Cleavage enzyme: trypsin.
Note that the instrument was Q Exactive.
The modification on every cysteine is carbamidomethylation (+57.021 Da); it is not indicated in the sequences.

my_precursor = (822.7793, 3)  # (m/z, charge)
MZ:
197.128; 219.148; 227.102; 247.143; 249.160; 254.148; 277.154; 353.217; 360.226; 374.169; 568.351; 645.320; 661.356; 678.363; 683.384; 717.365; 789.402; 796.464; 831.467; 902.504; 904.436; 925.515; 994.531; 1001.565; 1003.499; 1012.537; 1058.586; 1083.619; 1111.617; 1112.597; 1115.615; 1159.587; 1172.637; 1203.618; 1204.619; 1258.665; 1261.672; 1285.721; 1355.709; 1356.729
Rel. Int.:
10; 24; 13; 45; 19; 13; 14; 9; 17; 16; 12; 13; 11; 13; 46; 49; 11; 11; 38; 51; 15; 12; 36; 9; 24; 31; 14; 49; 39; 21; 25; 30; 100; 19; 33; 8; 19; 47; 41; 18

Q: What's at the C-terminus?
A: The residue is lysine (K).

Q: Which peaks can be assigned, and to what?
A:
ion	m/z
y7	789.402
y8 +D	904.436
y9 +V	1003.499
y11 +GV	1159.587
y12 +V	1258.665
y13 +P	1355.709
y13++	678.363
b5	568.351
b6 +D	683.384
b7 +L	796.464
b8 +E	925.515
b9 +S	1012.537
b10 +V	1111.617
b9-H2O	994.531
PVG internal	254.148
VPVG internal	353.217

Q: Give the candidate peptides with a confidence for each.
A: RQLGIDLESVPVGVVDNSELAQK - 99%

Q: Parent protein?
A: Large ribosomal subunit protein mL44 (MEDL_56896, A0A8S3UUI2), residues 84 to 106.

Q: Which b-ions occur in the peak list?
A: b5, b6, b7, b8, b9 and b10.

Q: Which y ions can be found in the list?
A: y7, y8, y9, y11, y12 and y13.

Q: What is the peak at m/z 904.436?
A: The peak at m/z 904.436 comes from y8, that is, the last 8 residues (DNSELAQK), charge 1+.